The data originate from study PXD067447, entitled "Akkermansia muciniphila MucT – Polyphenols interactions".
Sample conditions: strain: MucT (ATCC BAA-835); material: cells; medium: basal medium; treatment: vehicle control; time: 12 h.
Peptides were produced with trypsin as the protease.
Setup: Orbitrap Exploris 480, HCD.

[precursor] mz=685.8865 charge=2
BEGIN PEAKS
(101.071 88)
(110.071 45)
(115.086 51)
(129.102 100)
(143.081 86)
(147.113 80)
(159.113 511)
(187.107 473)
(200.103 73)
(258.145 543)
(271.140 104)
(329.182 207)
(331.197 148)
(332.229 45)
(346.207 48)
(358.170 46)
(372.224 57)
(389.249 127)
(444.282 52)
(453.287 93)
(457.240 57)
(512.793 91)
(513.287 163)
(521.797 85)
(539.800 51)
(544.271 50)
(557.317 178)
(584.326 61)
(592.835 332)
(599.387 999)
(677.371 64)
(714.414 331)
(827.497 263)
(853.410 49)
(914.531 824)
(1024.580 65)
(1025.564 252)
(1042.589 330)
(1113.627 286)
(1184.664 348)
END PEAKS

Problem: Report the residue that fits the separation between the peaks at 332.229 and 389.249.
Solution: The gap equals 57.020 and corresponds to glycine (G), which has a residue mass of 57.021.

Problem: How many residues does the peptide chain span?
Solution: A total of 14 residues.

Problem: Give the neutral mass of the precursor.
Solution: Computed: 1369.758 Da. Method: (m/z − 1.00728) × 2.

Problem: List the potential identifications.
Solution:
  SVAAQSIDPLGGKK: secure, 99%

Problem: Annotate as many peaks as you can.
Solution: 147.113 [y1], 332.229 [y3], 389.249 [y4], 599.387 [y6], 714.414 [y7], 827.497 [y8], 914.531 [y9], 1042.589 [y10], 521.797 [y10(2+)], 1113.627 [y11], 557.317 [y11(2+)], 1184.664 [y12], 592.835 [y12(2+)], 187.107 [b2], 258.145 [b3], 329.182 [b4], 457.240 [b5], 544.271 [b6], 129.102 [y1-H2O], 372.224 [y4-NH3], 1024.580 [y10-H2O], 1025.564 [y10-NH3], 512.793 [y10-H2O(2+)], 513.287 [y10-NH3(2+)], 584.326 [y12-NH3(2+)], 159.113 [a2], 677.371 [prec-NH3(2+)], 115.086 [internal AA-CO], 143.081 [internal AA], 200.103 [internal AQ], 271.140 [internal AAQ], 358.170 [internal AAQS], 101.071 [Q immonium]

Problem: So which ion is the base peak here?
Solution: m/z 599.387 is y6: the last 6 residues (PLGGKK), charge 1+.

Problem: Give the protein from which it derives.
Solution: DNA polymerase III subunit alpha (Amuc_0374, B2UNA1), residues 1084 to 1097.

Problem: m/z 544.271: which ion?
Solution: m/z 544.271 corresponds to b6, i.e. the first 6 residues (SVAAQS), charge 1+.